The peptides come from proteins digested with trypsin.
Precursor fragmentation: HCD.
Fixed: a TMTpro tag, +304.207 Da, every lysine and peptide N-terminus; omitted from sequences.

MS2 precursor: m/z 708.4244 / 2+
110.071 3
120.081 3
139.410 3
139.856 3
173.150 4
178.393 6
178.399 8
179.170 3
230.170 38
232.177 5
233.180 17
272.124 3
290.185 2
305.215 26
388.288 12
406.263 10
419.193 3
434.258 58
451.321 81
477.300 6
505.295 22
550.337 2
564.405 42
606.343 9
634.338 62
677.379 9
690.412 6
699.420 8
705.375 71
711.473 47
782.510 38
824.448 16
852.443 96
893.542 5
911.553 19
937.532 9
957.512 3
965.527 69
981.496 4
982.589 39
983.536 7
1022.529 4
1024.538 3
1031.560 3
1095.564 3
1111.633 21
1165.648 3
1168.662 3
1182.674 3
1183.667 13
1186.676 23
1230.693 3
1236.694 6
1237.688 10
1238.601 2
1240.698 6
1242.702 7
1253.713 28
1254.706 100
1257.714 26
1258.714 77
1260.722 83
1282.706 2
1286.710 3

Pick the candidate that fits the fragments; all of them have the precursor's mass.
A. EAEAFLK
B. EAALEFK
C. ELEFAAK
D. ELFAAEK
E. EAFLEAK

Choose A, EAEAFLK.

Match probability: 99%
Ions assigned:
ion	m/z
y1	451.321
y2	564.405
y3	711.473
y4	782.510
y5	911.553
y6	982.589
b1	434.258
b2	505.295
b3	634.338
b4	705.375
b5	852.443
b6	965.527
y5-H2O	893.542
a1	406.263
a2	477.300
a3	606.343
a4	677.379
a5	824.448
a6	937.532
p-H2O++	699.420
int. AEA	272.124
int. AEAF	419.193
immonium F	120.081
intact tag	305.215